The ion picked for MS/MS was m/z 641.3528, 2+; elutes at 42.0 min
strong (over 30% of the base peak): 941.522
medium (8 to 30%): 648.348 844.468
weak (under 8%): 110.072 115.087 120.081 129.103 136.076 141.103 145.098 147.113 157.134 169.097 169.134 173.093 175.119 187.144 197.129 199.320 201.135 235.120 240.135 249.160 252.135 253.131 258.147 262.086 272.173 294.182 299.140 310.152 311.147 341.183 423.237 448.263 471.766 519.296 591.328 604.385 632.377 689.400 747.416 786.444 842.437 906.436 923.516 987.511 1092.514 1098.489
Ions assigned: 253.131 (y_2), 310.152 (y_3), 423.237 (y_4), 591.328 (y_6), 648.348 (y_7), 747.416 (y_8), 844.468 (y_9), 941.522 (y_10), 173.093 (b_2), 341.183 (b_4), 235.120 (y_2-H2O), 252.135 (b_3-H2O), 145.098 (a_2), 141.103 (internal-PA-CO), 169.097 (internal-PA), 169.134 (internal-PV-CO), 197.129 (internal-PV), 294.182 (internal-PPV), 519.296 (internal-PAPPVG), 110.072 (immonium H)
Candidate: ATPAPPVGPALGPH
Conf.: 99%
Formula: C59H92N16O16
Theoretical neutral mass: 1280.6877 Da
Mass error: +2.6 ppm
Bonds covered: 9 of 13
Cleavage: one end was not made by the enzyme

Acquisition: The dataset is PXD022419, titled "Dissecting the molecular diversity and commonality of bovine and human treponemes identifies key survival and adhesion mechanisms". Experimental condition: organism: Treponema phagedenis; material: cell pellet. Peptides were generated by digestion with trypsin. What were the spectra measured on? Q Exactive.